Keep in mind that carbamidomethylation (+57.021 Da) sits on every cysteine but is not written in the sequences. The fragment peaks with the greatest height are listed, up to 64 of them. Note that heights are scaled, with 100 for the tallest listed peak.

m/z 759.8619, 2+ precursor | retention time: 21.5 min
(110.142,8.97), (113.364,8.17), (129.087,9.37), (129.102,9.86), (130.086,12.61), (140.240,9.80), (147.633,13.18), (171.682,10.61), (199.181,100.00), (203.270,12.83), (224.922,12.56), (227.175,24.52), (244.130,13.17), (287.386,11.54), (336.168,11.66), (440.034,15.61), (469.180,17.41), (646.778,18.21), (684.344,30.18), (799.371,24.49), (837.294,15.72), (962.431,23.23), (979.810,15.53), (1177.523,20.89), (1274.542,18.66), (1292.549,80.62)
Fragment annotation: 684.344 = y6; 799.371 = y7 +D; 962.431 = y8 +Y; 1177.523 = y11 +GGT; 1292.549 = y12 +D; 646.778 = y12^2+; 227.175 = b2 +LI; 129.102 = y1-H2O; 130.086 = y1-NH3; 1274.542 = y12-H2O; 199.181 = a2
Proposed sequence: LIDGGTYDNQGTHK
Estimated probability: 0.90
PTMs: none | Formula: C64H99N19O24 | Mass error: -1.2 ppm | Matched intensity: 66% | Bonds covered: 5 of 13 | Residues whose order the peaks leave open: G4-T6, N9-K14

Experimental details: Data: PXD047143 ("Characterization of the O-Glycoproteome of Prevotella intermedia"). The sample under study is from Prevotella intermedia ATCC 25611 = DSM 20706. Sample conditions: strain: ATCC 25611. Digest: trypsin. Recorded on Orbitrap Fusion Lumos.